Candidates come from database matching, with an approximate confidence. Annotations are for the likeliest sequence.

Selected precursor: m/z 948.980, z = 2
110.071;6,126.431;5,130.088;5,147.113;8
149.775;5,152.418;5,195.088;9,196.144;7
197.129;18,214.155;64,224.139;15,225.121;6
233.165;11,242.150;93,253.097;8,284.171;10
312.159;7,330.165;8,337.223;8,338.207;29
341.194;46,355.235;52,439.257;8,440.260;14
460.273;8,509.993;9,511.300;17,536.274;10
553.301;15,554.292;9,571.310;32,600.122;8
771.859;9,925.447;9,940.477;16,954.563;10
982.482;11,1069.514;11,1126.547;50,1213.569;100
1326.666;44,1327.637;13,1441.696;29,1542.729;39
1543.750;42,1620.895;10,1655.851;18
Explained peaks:
- 110.071: Imm-H
- 130.088: y1-NH3
- 147.113: y1
- 195.088: GH internal
- 214.155: a2
- 224.139: b2-H2O
- 225.121: b2-NH3
- 242.150: b2
- 284.171: y2
- 330.165: ITD internal
- 337.223: b3-H2O
- 338.207: b3-NH3
- 341.194: y3
- 355.235: b3
- 439.257: b4-NH3
- 440.260: y4
- 511.300: y5
- 553.301: b5-H2O
- 554.292: b5-NH3
- 571.310: b5
- 771.859: y15^2+
- 925.447: y8
- 940.477: parent-NH3^2+
- 982.482: y9
- 1069.514: y10
- 1126.547: y11
- 1213.569: y12
- 1326.666: y13
- 1441.696: y14
- 1542.729: y15
Sequence: QLITDISGSGNNWAVGHK
Confidence in the match: 99%
PTMs: none
Explained intensity: 80%
Taxon: Homo sapiens
Precursor neutral mass: 1895.945 Da

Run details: Sample from Homo sapiens. Experimental condition: strain: HEK293T; material: cells; method: Q Exactive, data-dependent MS/MS. Protease used: trypsin. Which fragmentation method? HCD.